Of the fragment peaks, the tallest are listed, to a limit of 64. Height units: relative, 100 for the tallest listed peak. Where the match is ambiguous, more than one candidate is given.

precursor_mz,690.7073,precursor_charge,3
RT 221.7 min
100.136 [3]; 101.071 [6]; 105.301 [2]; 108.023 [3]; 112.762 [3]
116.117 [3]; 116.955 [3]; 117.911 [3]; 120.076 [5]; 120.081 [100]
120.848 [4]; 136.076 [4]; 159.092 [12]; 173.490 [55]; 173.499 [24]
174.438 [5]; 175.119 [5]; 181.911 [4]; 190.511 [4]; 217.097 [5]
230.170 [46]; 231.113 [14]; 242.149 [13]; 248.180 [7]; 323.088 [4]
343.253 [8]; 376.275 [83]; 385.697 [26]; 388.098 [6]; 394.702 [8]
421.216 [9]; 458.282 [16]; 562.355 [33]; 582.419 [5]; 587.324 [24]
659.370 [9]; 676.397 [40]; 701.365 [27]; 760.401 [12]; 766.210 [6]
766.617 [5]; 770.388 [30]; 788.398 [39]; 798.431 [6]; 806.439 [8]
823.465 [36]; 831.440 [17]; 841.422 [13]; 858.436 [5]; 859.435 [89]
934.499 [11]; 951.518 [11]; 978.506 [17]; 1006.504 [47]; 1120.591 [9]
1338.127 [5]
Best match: [TMT6plex]-LDENSAFLQFNWK[TMT6plex]
Certainty: confident
Competing matches: none
Monoisotopic mass: 2069.0988 Da
Mass error: +0.6 ppm
Intensity explained: 75%
Bond coverage: 12 of 12
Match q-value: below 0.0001
Source protein: Spectrin alpha chain, non-erythrocytic 1 (SPTAN1, A0A0B8RZ36)
Location: 1952-1964
Protein's organism: Sus scrofa
Assigned peaks: 120.08 (F immonium); 859.44 (b_6); 376.28 (y_1); 1006.50 (b_7); 230.17 (whole tag); 676.40 (y_3); 788.40 (b_5); 823.47 (y_4); 562.36 (y_2); 770.39 (b_5-H2O); 701.37 (b_4); 587.32 (b_3); 978.51 (a_7); 831.44 (a_6); 458.28 (b_2); 841.42 (b_6-H2O); 242.15 (internal-LQ); 760.40 (a_5); 159.09 (W immonium); 951.52 (y_5); 934.50 (y_5-NH3); 659.37 (y_3-NH3); 343.25 (b_1); 806.44 (y_4-NH3); 101.07 (Q immonium)

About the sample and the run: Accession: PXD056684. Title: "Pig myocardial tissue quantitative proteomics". The sample under study is from Sus scrofa domesticus. The study asks how low cumulative doses of doxorubicin affect the myocardium of pigs with pre-existing left ventricular pressure overload from aortic banding. Sixteen pigs were split into control, doxorubicin, banding and banding plus doxorubicin groups, and the heart tissue was analysed by TMT10plex quantitative proteomics, with groups mixed within each multiplex run. The sample: strain: Large White; material: myocardial tissue. Peptides were generated by digestion with trypsin. Tandem mass spectra were obtained on Orbitrap Fusion by means of HCD fragmentation.